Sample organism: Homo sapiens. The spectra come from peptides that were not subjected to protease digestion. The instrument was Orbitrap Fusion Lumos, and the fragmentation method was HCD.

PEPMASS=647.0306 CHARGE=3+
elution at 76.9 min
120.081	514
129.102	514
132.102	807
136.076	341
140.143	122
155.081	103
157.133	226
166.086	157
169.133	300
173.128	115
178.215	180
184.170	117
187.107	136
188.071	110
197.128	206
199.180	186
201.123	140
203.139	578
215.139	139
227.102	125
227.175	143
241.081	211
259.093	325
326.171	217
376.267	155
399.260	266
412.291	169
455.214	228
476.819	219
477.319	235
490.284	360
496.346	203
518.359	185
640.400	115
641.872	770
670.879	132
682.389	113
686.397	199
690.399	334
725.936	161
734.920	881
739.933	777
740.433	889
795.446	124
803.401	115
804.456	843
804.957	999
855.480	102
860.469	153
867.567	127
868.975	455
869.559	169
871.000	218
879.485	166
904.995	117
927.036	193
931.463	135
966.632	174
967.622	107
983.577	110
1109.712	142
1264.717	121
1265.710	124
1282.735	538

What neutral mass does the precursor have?
Neutral mass = 3 × (m/z − 1.00728) = 1938.070 Da.

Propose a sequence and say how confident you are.
KLGILDKVVNSDPVEEAI
Confidence: 0.99
Other possibilities: nothing close

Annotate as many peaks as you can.
m/z 132.102: y1
m/z 203.139: y2
m/z 326.171: internal PVE
m/z 412.291: b4
m/z 455.214: internal PVEE
m/z 640.400: b6
m/z 641.872: b12^2
m/z 690.399: b13^2
m/z 739.933: b14^2
m/z 740.433: b14^2 isotope
m/z 795.446: b15-H2O^2
m/z 804.456: b15^2
m/z 804.957: b15^2 isotope
m/z 860.469: b16-NH3^2
m/z 867.567: b8
m/z 868.975: b16^2
m/z 966.632: b9
m/z 1264.717: b12-H2O
m/z 1265.710: b12-NH3
m/z 1282.735: b12

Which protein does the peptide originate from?
Peroxisomal bifunctional enzyme (EHHADH, Q08426), residues 165 to 182.

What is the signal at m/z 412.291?
Assignment for m/z 412.291: b4, i.e. the first 4 residues (KLGI), charge 1+.